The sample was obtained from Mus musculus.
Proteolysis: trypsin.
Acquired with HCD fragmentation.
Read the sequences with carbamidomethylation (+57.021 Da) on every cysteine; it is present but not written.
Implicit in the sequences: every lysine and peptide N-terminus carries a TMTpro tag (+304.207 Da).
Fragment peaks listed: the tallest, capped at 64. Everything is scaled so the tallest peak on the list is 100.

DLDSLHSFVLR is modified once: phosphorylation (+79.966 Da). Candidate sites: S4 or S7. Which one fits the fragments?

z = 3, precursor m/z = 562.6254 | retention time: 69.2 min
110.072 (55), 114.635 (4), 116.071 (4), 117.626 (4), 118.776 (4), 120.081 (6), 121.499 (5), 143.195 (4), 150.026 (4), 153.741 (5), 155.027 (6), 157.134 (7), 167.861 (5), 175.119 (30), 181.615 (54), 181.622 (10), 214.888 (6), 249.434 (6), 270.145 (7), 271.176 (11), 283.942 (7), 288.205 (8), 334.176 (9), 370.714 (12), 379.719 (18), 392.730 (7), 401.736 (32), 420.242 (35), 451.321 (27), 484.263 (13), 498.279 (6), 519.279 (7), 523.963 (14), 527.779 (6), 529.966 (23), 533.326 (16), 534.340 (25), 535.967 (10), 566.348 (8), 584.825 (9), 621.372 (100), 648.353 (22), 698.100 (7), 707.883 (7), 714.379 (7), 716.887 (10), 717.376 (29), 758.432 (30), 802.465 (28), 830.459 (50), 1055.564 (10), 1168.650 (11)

Fits S4, not S7: y6++ at 379.719, y5 at 621.372 and y6 at 758.432. The site is S4, that is, DLDS(ph)LHSFVLR.

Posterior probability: 0.99
Labelled peaks: imm H at 110.072, imm F at 120.081, y1 at 175.119, y2-NH3 at 271.176, y2 at 288.205, int. SFV at 334.176, y6-H2O++ at 370.714, y6++ at 379.719, b1 at 420.242, b6-H3PO4++ at 484.263, b7-H3PO4++ at 527.779, precursor-H3PO4+++ at 529.966, b2 at 533.326, y4 at 534.340, y10-H3PO4++ at 584.825, y5 at 621.372, b3 at 648.353, b4-H3PO4 at 717.376, y6 at 758.432, b5-H3PO4 at 830.459, y9-H3PO4 at 1055.564, y10-H3PO4 at 1168.650